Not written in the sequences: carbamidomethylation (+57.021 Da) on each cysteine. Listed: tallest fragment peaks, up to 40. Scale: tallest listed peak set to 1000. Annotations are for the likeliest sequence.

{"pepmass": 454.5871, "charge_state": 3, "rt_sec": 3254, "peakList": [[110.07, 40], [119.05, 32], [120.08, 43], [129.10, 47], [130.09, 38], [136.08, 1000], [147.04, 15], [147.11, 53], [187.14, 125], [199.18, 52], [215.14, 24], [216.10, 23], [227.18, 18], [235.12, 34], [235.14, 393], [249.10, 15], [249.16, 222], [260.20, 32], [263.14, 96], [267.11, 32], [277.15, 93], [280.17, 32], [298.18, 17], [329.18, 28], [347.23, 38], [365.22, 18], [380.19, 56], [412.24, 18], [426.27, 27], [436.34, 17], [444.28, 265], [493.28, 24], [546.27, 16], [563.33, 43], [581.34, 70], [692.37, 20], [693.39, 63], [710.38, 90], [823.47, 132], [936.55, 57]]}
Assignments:
110.07	immonium H
129.10	y1-H2O+
130.09	y1-NH3+
136.08	immonium Y
147.11	y1+
199.18	internal-LI-CO
227.18	internal-LI
235.12	internal-HP
235.14	a2+
249.10	internal-EH-H2O
249.16	internal-YL-CO
260.20	y2+
263.14	b2+
267.11	internal-EH
277.15	internal-YL
280.17	internal-PSL-H2O
298.18	internal-PSL
347.23	y3+
380.19	internal-IEH
412.24	y7++
426.27	y4-H2O+
444.28	y4+
493.28	internal-LIEH
563.33	y5-H2O+
581.34	y5+
692.37	y6-H2O+
710.38	y6+
823.47	y7+
936.55	y8+
Assignment: YVYLIEHPSLK, 0.99
Formula: C66H100N14O17
Calculated monoisotopic mass: 1360.7391 Da
Precursor error: +0.3 ppm
Residues whose order the peaks leave open: Y1-V2

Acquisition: The sample is from Homo sapiens. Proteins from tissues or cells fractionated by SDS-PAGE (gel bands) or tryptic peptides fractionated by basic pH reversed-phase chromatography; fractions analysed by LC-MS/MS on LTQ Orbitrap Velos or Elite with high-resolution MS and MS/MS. Conditions of this sample: clinical group: histologically normal; time: adult; material: frontal cortex; extract: basic reversed-phase peptide fractionation; method: basic reversed-phase fractionation, LTQ Orbitrap Elite; fraction: 20. The fragmentation method was HCD.